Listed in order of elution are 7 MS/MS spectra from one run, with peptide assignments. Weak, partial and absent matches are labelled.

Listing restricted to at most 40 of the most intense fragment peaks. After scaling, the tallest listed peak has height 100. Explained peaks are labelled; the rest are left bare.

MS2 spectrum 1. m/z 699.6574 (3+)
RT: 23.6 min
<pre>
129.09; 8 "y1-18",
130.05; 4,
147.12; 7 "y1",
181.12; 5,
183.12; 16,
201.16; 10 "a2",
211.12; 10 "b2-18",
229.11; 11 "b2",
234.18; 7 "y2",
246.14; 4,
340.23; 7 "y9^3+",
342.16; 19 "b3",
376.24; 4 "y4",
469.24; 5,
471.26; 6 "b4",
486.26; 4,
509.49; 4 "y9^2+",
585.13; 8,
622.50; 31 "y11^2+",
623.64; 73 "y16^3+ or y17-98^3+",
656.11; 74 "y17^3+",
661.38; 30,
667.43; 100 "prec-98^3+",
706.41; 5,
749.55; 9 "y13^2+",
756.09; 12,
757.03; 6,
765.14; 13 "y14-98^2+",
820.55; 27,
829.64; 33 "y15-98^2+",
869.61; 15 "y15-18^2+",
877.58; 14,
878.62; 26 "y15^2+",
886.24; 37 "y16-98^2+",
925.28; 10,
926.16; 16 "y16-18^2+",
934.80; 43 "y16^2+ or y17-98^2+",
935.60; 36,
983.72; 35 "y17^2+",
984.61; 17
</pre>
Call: MPIEESS[Phospho]PEKVREEAASK, 70%; or MPIEES[Phospho]SPEKVREEAASK, 25%
Positional isomers that this scan does not fully resolve.
Neutral mass: 2095.950 Da

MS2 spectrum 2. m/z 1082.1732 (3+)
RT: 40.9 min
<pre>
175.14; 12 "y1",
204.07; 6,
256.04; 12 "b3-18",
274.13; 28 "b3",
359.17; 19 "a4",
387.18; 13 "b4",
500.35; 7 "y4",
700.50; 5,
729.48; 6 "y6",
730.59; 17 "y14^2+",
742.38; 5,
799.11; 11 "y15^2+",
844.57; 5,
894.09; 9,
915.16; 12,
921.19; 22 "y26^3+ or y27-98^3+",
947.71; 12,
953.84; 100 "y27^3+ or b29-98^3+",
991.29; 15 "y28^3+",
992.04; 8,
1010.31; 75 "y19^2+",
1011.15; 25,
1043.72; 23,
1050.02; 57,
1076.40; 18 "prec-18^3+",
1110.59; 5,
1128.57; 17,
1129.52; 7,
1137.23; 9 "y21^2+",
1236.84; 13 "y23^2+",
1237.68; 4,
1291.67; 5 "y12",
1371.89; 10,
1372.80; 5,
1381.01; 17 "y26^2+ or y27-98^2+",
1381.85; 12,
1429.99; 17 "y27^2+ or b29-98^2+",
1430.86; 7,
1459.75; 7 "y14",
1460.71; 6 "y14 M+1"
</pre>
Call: ASDIPSSDAKSS[Phospho]PPVEHPAGTSTTDNDVIIR, 70%; or ASDIPSSDAKS[Phospho]SPPVEHPAGTSTTDNDVIIR, 10%; or something else, 20%
Positional isomers that this scan does not fully resolve.
Neutral mass: 3243.498 Da

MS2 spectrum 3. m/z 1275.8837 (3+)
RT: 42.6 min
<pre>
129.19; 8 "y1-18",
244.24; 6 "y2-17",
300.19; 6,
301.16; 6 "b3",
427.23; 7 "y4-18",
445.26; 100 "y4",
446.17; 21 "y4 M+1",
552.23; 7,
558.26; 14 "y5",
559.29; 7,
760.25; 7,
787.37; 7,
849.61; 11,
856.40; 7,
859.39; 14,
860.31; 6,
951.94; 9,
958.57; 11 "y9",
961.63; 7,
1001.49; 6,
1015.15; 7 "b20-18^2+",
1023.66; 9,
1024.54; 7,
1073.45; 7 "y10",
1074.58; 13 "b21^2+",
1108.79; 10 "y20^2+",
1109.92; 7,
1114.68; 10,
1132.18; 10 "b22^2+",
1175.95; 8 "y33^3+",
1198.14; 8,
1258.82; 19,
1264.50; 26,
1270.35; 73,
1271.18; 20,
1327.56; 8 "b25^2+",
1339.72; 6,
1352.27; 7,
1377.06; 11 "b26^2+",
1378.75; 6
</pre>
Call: NGENTAN[Deamidated]GEENGAHTIANNHTDMMEVDGDVEIPSNK, 20%; or NGENTANGEEN[Deamidated]GAHTIANNHTDMMEVDGDVEIPSNK, 20%; or NGENTANGEENGAHTIANNHTDMMEVDGDVEIPSNK isolated at M+1, 20%; or NGENTANGEENGAHTIAN[Deamidated]NHTDMMEVDGDVEIPSNK, 10%; or something else, 30%
Neutral mass: 3824.629 Da

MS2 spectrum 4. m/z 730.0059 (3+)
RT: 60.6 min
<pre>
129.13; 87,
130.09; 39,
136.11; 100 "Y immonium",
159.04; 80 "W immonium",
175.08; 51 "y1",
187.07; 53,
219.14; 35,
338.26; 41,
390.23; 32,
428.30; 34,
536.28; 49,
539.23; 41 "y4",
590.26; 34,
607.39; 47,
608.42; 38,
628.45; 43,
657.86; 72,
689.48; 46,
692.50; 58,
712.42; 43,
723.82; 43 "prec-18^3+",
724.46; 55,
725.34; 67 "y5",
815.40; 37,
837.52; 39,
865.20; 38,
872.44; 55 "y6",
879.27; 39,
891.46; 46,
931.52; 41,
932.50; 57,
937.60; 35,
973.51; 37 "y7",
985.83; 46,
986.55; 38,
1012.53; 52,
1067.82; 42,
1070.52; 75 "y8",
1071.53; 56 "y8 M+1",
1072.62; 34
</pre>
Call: LGSPDSTSPSTSPTFWNYSR isolated at M+1, 90%
Neutral mass: 2186.996 Da (M+1 peak)

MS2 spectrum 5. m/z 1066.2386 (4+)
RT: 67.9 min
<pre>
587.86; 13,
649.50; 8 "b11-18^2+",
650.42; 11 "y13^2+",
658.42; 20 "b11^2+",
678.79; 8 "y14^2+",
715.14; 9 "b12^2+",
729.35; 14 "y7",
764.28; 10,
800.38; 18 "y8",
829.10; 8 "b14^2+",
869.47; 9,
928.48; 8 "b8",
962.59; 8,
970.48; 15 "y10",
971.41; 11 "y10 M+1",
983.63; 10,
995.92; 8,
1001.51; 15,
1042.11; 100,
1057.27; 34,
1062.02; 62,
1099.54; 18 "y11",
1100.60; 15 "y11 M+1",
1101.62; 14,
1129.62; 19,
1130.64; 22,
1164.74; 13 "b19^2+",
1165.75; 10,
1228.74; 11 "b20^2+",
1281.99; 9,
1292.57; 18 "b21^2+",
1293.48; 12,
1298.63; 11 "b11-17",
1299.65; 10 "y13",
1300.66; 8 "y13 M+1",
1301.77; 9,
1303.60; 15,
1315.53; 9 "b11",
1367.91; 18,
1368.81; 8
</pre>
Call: AAREELEEEEELVEEEEQRQQSFSGSLEGLAGHDGSEK isolated at M+1, 85%; or something else, 15%
Neutral mass: 4260.925 Da (M+1 peak)

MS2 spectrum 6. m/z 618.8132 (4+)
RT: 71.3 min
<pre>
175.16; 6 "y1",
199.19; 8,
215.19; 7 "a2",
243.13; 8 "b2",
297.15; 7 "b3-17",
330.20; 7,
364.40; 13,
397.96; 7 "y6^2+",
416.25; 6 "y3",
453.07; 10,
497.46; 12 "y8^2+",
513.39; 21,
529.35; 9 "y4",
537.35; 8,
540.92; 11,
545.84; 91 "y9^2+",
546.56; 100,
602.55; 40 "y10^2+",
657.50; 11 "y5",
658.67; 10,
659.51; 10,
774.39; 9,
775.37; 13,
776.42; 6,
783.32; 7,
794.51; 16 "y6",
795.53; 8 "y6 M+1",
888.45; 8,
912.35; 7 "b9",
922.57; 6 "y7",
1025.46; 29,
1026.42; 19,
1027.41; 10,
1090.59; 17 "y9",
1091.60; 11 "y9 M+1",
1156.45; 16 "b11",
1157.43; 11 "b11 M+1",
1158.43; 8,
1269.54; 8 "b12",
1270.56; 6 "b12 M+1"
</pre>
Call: IEAAHCLACD[Dehydrated]M[Oxidation]LIPAQHQLLQR, 70%; or IEAAH[Oxidation]CLACD[Dehydrated]MLIPAQHQLLQR, 5%; or something else, 25%
Positional isomers that this scan does not fully resolve.
Neutral mass: 2471.224 Da

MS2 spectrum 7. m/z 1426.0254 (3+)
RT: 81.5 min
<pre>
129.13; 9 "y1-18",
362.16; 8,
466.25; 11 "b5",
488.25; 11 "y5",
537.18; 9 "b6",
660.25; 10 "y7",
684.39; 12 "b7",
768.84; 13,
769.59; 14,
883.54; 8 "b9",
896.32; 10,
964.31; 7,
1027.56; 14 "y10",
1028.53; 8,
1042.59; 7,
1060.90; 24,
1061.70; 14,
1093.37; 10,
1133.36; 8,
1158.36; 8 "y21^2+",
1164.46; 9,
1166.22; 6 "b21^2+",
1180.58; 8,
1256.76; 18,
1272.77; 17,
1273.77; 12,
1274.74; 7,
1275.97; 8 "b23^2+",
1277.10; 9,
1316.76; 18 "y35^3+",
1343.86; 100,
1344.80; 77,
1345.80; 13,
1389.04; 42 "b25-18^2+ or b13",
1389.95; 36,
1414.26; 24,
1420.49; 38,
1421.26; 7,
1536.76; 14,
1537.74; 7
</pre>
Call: EGAAHAFAQYNLDQFTPVKIEGYEDQVLITEHGDLGNGK isolated at M+1, 45%; or EGAAHAFAQYNLDQFTPVKIEGYEDQ[Deamidated]VLITEHGDLGNGK, 30%; or something else, 25%
Neutral mass: 4275.054 Da (M+1 peak)

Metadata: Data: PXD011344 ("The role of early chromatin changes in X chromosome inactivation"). Derived from Mus musculus. Nuclear extracts, anti-FLAG M2 magnetic bead IP, on-bead trypsin/LysC digestion, C18 StageTip desalting; nano-LC on 50 cm C18 column, 100 min gradient, Orbitrap Fusion with HCD fragmentation and ion trap MS2; label-free quantification. Experimental condition: strain: TX1072 female embryonic stem cell line or derived clone; material: embryonic stem cell nuclear extract; extract: anti-FLAG immunoprecipitation, on-bead digest. The peptides result from digestion with trypsin. Acquired on Orbitrap Fusion with HCD. Fragment m/z values are accurate only to about 0.5.